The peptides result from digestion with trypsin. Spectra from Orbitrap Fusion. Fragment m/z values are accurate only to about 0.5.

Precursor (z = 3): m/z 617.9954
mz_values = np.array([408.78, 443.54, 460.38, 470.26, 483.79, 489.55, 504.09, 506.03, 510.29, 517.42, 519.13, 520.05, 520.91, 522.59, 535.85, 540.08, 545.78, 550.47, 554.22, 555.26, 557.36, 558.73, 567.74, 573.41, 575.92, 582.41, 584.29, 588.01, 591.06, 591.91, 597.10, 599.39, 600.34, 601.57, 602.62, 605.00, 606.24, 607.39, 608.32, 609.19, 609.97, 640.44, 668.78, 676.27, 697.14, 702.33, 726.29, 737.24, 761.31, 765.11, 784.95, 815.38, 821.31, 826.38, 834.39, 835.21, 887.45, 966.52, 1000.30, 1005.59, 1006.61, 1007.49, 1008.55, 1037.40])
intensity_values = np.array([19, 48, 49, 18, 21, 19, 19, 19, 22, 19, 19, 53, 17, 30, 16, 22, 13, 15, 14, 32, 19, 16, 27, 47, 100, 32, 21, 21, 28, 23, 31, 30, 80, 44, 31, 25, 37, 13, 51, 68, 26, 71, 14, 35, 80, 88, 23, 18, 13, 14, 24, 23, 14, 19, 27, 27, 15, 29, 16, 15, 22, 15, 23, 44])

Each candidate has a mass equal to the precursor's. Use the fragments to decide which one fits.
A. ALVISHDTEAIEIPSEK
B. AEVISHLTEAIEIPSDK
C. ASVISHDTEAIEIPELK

Option A. Count the b and y ions that match: 15 for A, 3 for B and 4 for C.

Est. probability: 99%
What each peak is:
y4	460.38
y5 +I	573.41
y6 +E	702.33
y7 +I	815.38
y10^2+ +TEA	558.73
y14^2+	784.95
y15^2+ +V	834.39
b9	966.52
b9^2+	483.79
b10 +A	1037.40
b11^2+ +I	575.92
b12^2+ +E	640.44
b13^2+ +I	697.14